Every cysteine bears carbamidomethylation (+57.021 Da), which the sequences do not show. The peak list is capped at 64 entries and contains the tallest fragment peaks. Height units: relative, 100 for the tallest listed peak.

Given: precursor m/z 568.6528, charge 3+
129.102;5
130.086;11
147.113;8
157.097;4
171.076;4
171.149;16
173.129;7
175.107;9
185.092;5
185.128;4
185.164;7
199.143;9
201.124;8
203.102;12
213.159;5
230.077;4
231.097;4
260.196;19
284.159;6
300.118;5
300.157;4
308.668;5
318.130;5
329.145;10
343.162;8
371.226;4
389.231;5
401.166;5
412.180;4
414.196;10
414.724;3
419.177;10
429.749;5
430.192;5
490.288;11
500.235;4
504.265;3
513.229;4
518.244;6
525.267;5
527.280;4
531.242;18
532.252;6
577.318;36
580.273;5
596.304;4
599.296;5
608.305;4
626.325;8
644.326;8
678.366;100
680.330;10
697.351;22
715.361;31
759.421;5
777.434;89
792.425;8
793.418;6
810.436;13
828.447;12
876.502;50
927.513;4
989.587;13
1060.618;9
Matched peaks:
m/z 147.113: y1
m/z 260.196: y2
m/z 490.288: y4
m/z 577.318: y5
m/z 678.366: y6
m/z 777.434: y7
m/z 876.502: y8
m/z 989.587: y9
m/z 1060.618: y10
m/z 203.102: b2
m/z 531.242: b5
m/z 644.326: b6
m/z 715.361: b7
m/z 828.447: b8
m/z 927.513: b9
m/z 129.102: y1-H2O
m/z 130.086: y1-NH3
m/z 371.226: y3-H2O
m/z 759.421: y7-H2O
m/z 429.749: y8-H2O++
m/z 185.092: b2-H2O
m/z 284.159: b3-H2O
m/z 513.229: b5-H2O
m/z 697.351: b7-H2O
m/z 810.436: b8-H2O
m/z 175.107: a2
m/z 171.149: internal-VV-CO
m/z 173.129: internal-TV-CO
m/z 185.128: internal-IA
m/z 185.164: internal-IV-CO
m/z 199.143: internal-VV
m/z 201.124: internal-TV
m/z 213.159: internal-IV
m/z 230.077: internal-ND
m/z 231.097: internal-TE
m/z 300.118: internal-STE-H2O
m/z 300.157: internal-DIA
m/z 318.130: internal-STE
m/z 329.145: internal-VND
m/z 343.162: internal-NDI
m/z 414.196: internal-NDIA
m/z 419.177: internal-TSTE
m/z 430.192: internal-TVND
Best candidate: TTVNDIAIVVTSTEIK
Estimated probability: 99%
Alternatives: none close
PTMs: none | Molecular formula: C74H130N18O27 | Calculated monoisotopic mass: 1702.9353 Da | Mass error: +0.8 ppm | Share of listed intensity explained: 85% | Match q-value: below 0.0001 | Protein match: limulus clotting factor C (NEZAVI_LOCUS14981, A0A9P0MWT7) | Order not fixed by the main ion series: V3-D5, T13-E14

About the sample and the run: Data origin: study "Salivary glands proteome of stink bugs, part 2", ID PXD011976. The sample originates from Nezara viridula. Recorded for this sample: material: salivary glands; sex and stage: mature female; extract: soluble protein extract, trypsin digest. Protease for the digest: trypsin. Instrument | Q Exactive Plus.